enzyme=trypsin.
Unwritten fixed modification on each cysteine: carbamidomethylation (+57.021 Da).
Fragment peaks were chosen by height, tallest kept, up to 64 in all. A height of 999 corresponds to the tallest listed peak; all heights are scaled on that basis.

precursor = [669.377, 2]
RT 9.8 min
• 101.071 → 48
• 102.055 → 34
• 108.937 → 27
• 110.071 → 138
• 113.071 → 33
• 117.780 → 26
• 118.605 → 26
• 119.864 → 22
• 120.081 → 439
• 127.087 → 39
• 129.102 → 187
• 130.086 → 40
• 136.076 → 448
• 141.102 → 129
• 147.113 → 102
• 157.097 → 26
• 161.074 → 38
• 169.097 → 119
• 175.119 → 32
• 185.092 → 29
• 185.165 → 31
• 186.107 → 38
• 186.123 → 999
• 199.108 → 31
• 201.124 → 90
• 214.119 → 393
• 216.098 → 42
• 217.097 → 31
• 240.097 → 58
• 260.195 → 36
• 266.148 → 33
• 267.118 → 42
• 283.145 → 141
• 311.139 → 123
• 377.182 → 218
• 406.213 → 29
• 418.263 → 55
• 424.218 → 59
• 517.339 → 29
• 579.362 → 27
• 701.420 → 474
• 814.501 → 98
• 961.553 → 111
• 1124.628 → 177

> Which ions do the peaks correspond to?
y1 = 147.113; y2 = 260.195; y4 = 418.263; y5 = 517.339; y7 = 701.420; y8 = 814.501; y9 = 961.553; y10 = 1124.628; b2 = 214.119; b3 = 377.182; y1-H2O = 129.102; y1-NH3 = 130.086; a2 = 186.123; internal-PS-CO = 157.097; internal-PS = 185.092; internal-YF-CO = 283.145; internal-YF = 311.139; internal-YFI = 424.218; immonium F = 120.081; immonium Y = 136.076

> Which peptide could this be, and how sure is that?
* NVYFIPSVSALK (very high)